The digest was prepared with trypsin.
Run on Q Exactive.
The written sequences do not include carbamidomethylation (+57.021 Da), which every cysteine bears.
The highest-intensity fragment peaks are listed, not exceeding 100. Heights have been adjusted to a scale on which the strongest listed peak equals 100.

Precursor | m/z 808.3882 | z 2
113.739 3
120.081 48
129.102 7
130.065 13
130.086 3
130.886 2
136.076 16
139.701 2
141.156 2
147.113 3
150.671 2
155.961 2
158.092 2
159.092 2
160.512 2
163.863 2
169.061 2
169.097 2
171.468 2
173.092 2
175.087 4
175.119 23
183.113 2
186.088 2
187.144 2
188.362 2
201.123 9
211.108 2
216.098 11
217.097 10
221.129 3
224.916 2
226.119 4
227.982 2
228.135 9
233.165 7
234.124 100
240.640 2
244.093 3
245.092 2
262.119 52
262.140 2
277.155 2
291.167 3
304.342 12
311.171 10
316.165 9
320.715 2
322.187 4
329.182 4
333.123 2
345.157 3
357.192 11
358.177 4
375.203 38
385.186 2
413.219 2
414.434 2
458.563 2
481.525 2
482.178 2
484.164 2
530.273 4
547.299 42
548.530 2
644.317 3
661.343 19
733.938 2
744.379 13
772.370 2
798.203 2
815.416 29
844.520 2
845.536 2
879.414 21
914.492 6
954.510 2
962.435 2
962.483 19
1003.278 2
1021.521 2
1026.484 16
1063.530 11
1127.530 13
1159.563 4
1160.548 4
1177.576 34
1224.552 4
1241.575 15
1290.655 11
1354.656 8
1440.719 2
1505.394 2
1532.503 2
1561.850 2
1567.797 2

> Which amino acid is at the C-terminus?
Arginine [R].

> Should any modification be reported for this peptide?
Yes: oxidation on M8.

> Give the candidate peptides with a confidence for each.
1) NFLNTFAM[+15.9949]NPQFR 99%

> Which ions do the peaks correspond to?
120.081 = imm. F, 158.092 = y(1)-NH3, 175.119 = y(1), 216.098 = int NT, 226.119 = int PQ, 228.135 = int LN, 234.124 = a(2), 245.092 = b(2)-NH3, 262.119 = b(2), 311.171 = int LNT-H2O, 322.187 = y(2), 329.182 = int LNT, 333.123 = int AM[+15.9949]N, 357.192 = b(3)-H2O, 358.177 = b(3)-NH3, 375.203 = b(3), 530.273 = y(4)-NH3, 547.299 = y(4), 644.317 = y(5)-NH3, 661.343 = y(5), 744.379 = y(6)-CH4SO, 815.416 = y(7)-CH4SO, 879.414 = y(7), 962.483 = y(8)-CH4SO, 1026.484 = y(8), 1063.530 = y(9)-CH4SO, 1127.530 = y(9), 1177.576 = y(10)-CH4SO, 1224.552 = y(10)-NH3, 1241.575 = y(10), 1290.655 = y(11)-CH4SO, 1354.656 = y(11)